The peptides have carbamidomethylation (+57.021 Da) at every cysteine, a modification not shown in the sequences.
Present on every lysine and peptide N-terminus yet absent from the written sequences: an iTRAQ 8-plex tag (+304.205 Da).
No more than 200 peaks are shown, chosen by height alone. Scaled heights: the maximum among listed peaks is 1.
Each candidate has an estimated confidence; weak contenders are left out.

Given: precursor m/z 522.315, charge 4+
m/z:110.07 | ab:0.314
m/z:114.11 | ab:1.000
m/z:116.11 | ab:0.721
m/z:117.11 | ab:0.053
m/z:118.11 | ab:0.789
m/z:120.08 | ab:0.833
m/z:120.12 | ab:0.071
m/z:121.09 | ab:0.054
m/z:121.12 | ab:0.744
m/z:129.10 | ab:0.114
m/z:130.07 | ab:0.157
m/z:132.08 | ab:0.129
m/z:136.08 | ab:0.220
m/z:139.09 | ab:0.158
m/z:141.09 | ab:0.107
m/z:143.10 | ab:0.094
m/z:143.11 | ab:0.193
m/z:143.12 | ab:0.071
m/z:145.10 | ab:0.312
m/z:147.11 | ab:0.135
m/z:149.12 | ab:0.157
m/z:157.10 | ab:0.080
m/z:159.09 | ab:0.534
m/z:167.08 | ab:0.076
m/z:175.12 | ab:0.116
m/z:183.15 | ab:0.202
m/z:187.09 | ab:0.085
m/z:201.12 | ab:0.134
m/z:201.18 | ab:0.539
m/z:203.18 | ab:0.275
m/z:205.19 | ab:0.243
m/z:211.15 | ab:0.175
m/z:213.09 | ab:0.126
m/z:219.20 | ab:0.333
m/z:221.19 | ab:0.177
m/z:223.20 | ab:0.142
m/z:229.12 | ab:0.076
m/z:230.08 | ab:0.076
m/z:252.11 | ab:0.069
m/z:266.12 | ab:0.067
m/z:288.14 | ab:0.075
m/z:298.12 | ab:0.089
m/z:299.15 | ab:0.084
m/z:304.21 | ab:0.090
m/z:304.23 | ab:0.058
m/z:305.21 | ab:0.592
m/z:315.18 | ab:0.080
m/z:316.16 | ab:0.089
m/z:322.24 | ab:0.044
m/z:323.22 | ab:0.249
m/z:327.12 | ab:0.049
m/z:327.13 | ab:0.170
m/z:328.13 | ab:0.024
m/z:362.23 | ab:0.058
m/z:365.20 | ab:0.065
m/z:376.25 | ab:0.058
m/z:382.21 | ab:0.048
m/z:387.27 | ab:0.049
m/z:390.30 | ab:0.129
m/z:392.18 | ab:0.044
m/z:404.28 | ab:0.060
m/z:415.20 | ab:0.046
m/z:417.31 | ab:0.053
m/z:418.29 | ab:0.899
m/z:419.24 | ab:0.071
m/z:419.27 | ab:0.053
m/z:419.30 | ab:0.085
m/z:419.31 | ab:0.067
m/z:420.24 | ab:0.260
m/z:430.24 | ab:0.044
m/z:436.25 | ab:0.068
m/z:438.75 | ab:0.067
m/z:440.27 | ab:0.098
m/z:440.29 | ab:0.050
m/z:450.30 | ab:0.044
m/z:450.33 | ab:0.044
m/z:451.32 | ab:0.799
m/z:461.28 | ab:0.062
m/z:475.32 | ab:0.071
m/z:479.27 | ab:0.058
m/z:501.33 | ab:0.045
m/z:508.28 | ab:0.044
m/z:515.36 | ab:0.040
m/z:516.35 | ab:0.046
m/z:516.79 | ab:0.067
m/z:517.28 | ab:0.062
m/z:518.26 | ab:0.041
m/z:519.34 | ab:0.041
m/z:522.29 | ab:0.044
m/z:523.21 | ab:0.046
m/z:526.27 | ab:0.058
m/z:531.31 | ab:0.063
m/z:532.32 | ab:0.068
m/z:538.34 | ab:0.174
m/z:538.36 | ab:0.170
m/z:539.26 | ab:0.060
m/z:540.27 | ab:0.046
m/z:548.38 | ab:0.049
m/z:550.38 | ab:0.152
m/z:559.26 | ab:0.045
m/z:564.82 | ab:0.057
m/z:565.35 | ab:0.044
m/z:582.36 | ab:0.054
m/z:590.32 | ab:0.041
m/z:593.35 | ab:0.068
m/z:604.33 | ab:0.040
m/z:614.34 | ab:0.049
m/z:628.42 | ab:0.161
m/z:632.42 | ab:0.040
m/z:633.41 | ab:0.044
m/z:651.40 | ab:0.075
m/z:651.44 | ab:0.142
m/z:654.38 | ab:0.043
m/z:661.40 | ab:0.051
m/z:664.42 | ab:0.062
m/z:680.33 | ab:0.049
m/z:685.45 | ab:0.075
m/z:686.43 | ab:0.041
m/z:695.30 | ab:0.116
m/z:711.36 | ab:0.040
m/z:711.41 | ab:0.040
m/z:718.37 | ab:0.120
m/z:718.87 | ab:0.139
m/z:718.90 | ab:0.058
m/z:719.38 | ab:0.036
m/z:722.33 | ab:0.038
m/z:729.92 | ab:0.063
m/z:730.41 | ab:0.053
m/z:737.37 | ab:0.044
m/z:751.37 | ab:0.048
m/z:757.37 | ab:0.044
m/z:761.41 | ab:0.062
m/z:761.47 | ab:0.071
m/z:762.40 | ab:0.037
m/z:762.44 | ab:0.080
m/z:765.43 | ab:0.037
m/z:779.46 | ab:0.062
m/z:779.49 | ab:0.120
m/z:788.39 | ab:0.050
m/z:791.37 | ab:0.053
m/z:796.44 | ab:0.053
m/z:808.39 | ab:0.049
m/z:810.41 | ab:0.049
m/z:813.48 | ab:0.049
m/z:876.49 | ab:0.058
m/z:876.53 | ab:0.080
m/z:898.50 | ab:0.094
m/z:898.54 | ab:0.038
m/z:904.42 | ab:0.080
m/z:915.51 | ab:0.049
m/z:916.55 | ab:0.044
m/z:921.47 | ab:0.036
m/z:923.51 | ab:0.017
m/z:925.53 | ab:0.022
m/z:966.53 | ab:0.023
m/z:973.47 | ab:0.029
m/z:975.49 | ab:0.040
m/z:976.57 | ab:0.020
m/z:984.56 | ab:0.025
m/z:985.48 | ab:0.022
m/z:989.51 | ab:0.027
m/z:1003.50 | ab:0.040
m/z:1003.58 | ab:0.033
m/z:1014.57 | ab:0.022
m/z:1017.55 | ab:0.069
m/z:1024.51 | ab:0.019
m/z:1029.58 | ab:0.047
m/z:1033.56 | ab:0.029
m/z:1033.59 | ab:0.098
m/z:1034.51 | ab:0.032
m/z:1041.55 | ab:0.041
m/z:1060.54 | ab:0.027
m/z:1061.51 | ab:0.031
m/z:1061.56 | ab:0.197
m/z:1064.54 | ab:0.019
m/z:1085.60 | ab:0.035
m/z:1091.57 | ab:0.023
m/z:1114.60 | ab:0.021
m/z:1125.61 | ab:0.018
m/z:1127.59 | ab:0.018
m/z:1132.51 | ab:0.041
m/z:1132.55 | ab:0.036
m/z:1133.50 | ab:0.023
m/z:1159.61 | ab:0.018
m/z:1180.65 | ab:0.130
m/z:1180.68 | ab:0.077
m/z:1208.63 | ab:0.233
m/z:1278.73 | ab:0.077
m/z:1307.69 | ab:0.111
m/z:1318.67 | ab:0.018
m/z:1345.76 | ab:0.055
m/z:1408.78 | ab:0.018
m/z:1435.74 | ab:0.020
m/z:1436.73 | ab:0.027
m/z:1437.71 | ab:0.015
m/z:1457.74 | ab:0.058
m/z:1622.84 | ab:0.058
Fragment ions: 110.07 -> imm H; 114.11 -> reporter ion; 116.11 -> reporter ion; 117.11 -> reporter ion; 118.11 -> reporter ion; 120.12 -> reporter ion; 305.21 -> whole tag; 390.30 -> a1; 418.29 -> b1; 419.30 -> b1 iso1; 420.24 -> y8+++; 451.32 -> y1; 515.36 -> b2; 538.34 -> y2; 628.42 -> b3; 633.41 -> y3-H2O; 651.44 -> y3; 654.38 -> b9++; 729.92 -> y10++; 761.47 -> y4-H2O; 779.49 -> y4; 898.54 -> y5-H2O; 916.55 -> y5; 1345.76 -> y9
Best match: IPLLSDLNHQISK
Estimated confidence: very strong
Explained intensity: 31%
Bond coverage: 10 of 12
From protein: thioredoxin-dependent peroxiredoxin (PRDX4, A0ABI7W0Z5)
Protein's organism: Felis catus
Observed mass: 2085.231 Da

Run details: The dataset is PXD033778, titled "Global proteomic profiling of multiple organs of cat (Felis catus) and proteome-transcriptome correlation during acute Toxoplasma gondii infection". The sample under study is from Felis catus. Sample conditions: time: 7 days post-infection. The digestion used trypsin. What were the spectra measured on? TripleTOF 5600.